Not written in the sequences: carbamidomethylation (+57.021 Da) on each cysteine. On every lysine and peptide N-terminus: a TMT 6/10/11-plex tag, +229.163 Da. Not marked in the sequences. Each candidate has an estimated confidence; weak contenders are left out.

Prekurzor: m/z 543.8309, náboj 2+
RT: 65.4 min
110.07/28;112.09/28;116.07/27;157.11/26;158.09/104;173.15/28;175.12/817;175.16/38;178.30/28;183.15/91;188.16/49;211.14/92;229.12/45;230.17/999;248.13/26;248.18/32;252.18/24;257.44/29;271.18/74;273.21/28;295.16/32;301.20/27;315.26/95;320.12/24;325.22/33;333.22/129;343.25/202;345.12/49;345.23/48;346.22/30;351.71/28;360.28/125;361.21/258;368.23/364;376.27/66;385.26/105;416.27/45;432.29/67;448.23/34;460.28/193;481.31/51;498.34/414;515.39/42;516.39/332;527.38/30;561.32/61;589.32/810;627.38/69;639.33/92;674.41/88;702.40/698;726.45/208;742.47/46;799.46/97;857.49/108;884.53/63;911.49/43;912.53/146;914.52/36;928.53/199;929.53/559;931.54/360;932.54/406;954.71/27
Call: MVELPLR
Confidence in the match: almost certain, 99%
Modifications: only the fixed ones; Monoisotopic mass: 1085.6470 Da; Precursor mass error: +0.2 ppm; Intensity explained: 61%; Bond coverage: 6 of 6; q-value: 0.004; Observed mass: 1085.647 Da
Assignments:
Imm-R-NH3	112.09
y1-H2O	157.11
y1-NH3	158.09
y1	175.12
LP-CO internal	183.15
LP internal	211.14
VE internal	229.12
intact tag	230.17
y2-NH3	271.18
a1	333.22
b1	361.21
y3-NH3	368.23
y3	385.26
b2	460.28
y4-NH3	481.31
y4	498.34
a3	561.32
b3	589.32
y5	627.38
a4	674.41
b4	702.40
y6	726.45
b5	799.46

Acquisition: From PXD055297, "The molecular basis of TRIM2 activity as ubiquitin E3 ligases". Species listed for the study: Homo sapiens and Mus musculus. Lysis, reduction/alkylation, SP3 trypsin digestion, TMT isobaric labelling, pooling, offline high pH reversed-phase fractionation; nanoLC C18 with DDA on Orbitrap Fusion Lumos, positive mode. Experimental condition: method: TMT isobaric labelling, high pH reversed-phase fractionation, nanoLC-MS/MS DDA; fraction: fraction 3. The digest was prepared with trypsin. MS2 fragmentation method: HCD.